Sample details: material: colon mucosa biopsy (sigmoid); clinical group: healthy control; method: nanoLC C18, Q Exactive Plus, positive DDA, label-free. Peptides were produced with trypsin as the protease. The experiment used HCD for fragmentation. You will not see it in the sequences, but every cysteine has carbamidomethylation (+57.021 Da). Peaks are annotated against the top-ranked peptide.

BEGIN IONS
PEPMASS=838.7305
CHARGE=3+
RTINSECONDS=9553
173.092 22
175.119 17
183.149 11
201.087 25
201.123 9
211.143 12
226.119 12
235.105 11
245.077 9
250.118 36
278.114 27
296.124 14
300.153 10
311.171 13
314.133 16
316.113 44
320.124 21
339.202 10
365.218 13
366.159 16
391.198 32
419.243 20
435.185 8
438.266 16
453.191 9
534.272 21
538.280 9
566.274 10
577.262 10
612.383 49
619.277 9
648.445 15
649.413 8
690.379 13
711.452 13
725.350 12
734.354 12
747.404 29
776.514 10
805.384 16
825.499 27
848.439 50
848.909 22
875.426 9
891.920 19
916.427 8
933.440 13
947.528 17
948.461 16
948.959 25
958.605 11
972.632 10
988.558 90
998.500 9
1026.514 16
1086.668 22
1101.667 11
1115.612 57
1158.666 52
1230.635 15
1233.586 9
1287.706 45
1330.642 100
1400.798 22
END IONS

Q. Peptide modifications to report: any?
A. Nope.

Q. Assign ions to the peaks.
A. y1 = 175.12; y3 = 419.24; y4 = 534.27; y7 = 805.38; y8 = 933.44; y11 = 1233.59; y12 = 1330.64; y13²⁺ = 734.35; y16²⁺ = 891.92; y17²⁺ = 948.46; y19²⁺ = 1026.51; b2 = 201.09; b3 = 316.11; b6 = 619.28; b9 = 916.43; y13-H2O²⁺ = 725.35; a2 = 173.09; int(DFG) = 320.12; int(PMH) = 366.16; int(SPMH) = 453.19; y17²⁺+i = 948.96

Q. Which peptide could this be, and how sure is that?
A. AEDFGVLSPMHPNSVQGVDDMIR
How sure: almost certain, 99%